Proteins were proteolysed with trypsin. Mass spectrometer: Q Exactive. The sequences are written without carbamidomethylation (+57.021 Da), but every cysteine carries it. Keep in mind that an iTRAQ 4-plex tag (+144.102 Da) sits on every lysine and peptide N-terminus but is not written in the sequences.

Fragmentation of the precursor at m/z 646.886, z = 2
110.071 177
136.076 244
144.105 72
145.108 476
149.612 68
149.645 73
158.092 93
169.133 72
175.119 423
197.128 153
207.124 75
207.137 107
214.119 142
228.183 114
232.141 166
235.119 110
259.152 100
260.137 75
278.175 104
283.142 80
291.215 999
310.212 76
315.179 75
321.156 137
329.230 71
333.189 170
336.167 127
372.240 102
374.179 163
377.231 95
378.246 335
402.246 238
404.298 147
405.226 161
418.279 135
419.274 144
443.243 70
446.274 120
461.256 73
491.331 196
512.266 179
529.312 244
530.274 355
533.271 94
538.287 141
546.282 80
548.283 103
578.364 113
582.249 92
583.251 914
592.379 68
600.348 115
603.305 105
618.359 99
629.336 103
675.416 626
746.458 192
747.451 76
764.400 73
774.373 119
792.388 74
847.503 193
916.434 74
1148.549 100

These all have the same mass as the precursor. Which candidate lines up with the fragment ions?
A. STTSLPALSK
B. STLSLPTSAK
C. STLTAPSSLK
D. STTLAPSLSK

Best fit: C

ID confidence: firm
Explained peaks: y1 at 291.215 | y2 at 404.298 | y3 at 491.331 | y4 at 578.364 | y5 at 675.416 | y6 at 746.458 | y7 at 847.503 | b1 at 232.141 | b2 at 333.189 | b3 at 446.274 | b5 at 618.359 | b2-H2O at 315.179 | b4-H2O at 529.312 | b5-H2O at 600.348 | a3 at 418.279 | cleaved tag at 145.108